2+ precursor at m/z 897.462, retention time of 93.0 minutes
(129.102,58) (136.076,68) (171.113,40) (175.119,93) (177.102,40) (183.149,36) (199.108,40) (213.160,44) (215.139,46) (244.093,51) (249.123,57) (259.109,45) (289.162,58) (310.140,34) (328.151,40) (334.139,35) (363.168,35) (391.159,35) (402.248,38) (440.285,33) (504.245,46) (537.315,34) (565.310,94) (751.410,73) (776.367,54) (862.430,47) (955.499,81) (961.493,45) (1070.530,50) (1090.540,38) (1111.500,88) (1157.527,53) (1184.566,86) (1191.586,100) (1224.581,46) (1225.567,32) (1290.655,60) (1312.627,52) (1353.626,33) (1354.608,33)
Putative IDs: {"GADFLVTEVE[Methyl]NGGSLGSK": 0.35}
Neutral mass: 1792.909 Da
Interpreted peaks:
(129.102,58)(y1-H2O) (136.076,68)(?) (171.113,40)(?) (175.119,93)(?) (177.102,40)(?) (183.149,36)(?) (199.108,40)(?) (213.160,44)(?) (215.139,46)(?) (244.093,51)(b3) (249.123,57)(?) (259.109,45)(?) (289.162,58)(?) (310.140,34)(?) (328.151,40)(?) (334.139,35)(internal ADF) (363.168,35)(a4) (391.159,35)(b4) (402.248,38)(?) (440.285,33)(?) (504.245,46)(b5) (537.315,34)(?) (565.310,94)(?) (751.410,73)(?) (776.367,54)(?) (862.430,47)(y9) (955.499,81)(?) (961.493,45)(y10) (1070.530,50)(?) (1090.540,38)(y11) (1111.500,88)(?) (1157.527,53)(?) (1184.566,86)(?) (1191.586,100)(y12) (1224.581,46)(?) (1225.567,32)(?) (1290.655,60)(y13) (1312.627,52)(?) (1353.626,33)(?) (1354.608,33)(?)

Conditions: The specimen is from Homo sapiens. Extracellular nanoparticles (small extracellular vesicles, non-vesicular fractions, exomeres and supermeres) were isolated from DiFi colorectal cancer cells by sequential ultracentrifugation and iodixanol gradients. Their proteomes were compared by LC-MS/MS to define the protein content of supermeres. Peptides were produced with trypsin as the protease. Fragmentation by HCD; spectra measured on Q Exactive Plus.